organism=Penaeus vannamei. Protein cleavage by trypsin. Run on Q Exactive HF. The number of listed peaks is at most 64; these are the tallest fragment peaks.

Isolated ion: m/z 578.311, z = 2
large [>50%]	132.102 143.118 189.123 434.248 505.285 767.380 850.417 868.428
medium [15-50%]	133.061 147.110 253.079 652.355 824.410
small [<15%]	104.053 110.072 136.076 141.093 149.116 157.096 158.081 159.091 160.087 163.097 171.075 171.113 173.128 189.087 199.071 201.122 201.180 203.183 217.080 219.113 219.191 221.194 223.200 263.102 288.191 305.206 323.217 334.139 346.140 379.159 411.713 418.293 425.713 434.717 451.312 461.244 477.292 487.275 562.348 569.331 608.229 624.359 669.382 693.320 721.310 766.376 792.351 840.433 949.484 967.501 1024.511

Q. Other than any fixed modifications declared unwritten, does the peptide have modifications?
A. Yes, the peptide carries an iTRAQ 8-plex tag on the N-terminus.

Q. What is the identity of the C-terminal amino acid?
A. Leucine or isoleucine (L/I)

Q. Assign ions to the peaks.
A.
132.102  y1
157.096  internal VG
171.113  y2-H2O
173.128  internal TV-CO
189.087  internal DT-CO
189.123  y2
199.071  internal DT-H2O
201.122  internal TV
217.080  internal DT
219.113  internal AF
263.102  internal FD
288.191  y3
334.139  internal AFD
434.248  b1
477.292  a2
487.275  b2-H2O
505.285  b2
624.359  a3
652.355  b3
767.380  b4
840.433  a5
850.417  b5-H2O
868.428  b5
949.484  b6-H2O
967.501  b6
1024.511  b7

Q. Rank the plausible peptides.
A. (itraq8)-EAFDTVGL
How sure: 99%
Alternatives: none found